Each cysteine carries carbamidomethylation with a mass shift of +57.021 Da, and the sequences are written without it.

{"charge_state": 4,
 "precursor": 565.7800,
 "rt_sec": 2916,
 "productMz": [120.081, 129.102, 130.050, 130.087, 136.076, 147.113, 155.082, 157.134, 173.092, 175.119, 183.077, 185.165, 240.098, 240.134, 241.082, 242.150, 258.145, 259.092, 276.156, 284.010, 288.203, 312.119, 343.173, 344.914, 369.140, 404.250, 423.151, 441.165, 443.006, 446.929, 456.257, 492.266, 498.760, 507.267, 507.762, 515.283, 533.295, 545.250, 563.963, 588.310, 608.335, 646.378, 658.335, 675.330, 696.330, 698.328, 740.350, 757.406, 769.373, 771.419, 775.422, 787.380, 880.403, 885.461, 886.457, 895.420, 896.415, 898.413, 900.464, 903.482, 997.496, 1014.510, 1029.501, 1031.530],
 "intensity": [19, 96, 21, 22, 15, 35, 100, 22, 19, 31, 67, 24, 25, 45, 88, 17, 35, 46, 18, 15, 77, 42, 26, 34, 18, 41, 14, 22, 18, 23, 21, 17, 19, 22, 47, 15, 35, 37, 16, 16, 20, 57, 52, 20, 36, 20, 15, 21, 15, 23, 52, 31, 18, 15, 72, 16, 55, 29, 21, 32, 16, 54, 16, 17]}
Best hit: EAEELARN[Deamidated]MAIQQELEKEK (prob. 80%); else EAEELARNMAIQQELEKEK at M+1 (prob. 10%)
The extra dalton could be deamidation or an isotope peak.
Peak labels (first sequence): y1 +K = 147.113 | y2 +E = 276.156 | y3 +K = 404.250 | y4 +E = 533.295 | y5 +L = 646.378 | y6 +E = 775.422 | y7 +Q = 903.482 | y8 +Q = 1031.530 | y10^2 +AI = 608.335 | y1-18 = 129.102 | y1-17 = 130.087 | y2-18 = 258.145 | y4-18 = 515.283 | y6-18 = 757.406 | y7-18 = 885.461 | y7-17 = 886.457 | y8-17 = 1014.510 | y8-18^2 = 507.267 | y8-17^2 = 507.762 | b2-18 = 183.077 | b3-18 = 312.119 | b4-18 = 441.165 | b8-18 = 896.415 | a2 = 173.092 | internal ARN[Deamidated] = 343.173 | internal LARN[Deamidated] = 456.257

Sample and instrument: The sample was taken from Homo sapiens. Digested with trypsin. Precursor fragmentation: HCD.